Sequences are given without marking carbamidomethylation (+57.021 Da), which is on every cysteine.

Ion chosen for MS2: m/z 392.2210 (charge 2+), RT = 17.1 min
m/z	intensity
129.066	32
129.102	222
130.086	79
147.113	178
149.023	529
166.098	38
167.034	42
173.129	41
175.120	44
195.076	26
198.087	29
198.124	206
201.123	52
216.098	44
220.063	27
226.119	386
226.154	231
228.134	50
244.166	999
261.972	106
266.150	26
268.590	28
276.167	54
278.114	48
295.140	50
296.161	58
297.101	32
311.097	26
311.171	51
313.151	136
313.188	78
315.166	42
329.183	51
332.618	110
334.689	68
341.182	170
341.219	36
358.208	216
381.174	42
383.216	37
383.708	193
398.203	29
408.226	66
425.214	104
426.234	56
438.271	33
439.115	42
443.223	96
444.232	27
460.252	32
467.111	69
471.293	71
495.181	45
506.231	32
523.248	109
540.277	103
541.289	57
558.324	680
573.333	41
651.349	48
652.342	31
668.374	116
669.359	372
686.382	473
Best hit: PQSLNPK
ID confidence: firm, 99%
Other contenders: nothing close
Modifications: none
Monoisotopic mass: 782.4287 Da
Mass error: -1.5 ppm
Cleavages seen: 6 of 6
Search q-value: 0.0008
Protein: Beta-crystallin B2 (CRYBB2, P43320)
Species: Homo sapiens
Neutral mass: 782.427 Da
Residues the ladder does not order: none
Peaks accounted for: y2 = 244.166, y5 = 558.324, y6 = 686.382, b2 = 226.119, y6-NH3 = 669.359, y2-H2O = 226.154, y1-H2O = 129.102, y3 = 358.208, a2 = 198.124, parent-NH3(2+) = 383.708, y1 = 147.113, y3-NH3 = 341.182, b3 = 313.151, y6-H2O = 668.374, b5-NH3 = 523.248, b5 = 540.277, internal QSLN = 443.223, y1-NH3 = 130.086, y4 = 471.293, y6-H2O(2+) = 334.689, b4-H2O = 408.226, b4 = 426.234, internal SL = 201.123, internal QSL = 329.183, internal QSL-H2O = 311.171, b3-H2O = 295.140, internal LN = 228.134, internal QS = 216.098, internal SLN = 315.166, internal SL-CO = 173.129, parent-H2O(2+) = 383.216, internal QS-H2O = 198.087

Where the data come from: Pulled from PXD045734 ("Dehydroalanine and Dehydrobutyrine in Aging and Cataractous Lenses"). Sampled organism(s): Homo sapiens. Experimental condition: material: lens fiber cells; extract: urea-insoluble fraction. The enzyme used for digestion was trypsin. Spectra were acquired by HCD fragmentation; the instrument was Q Exactive.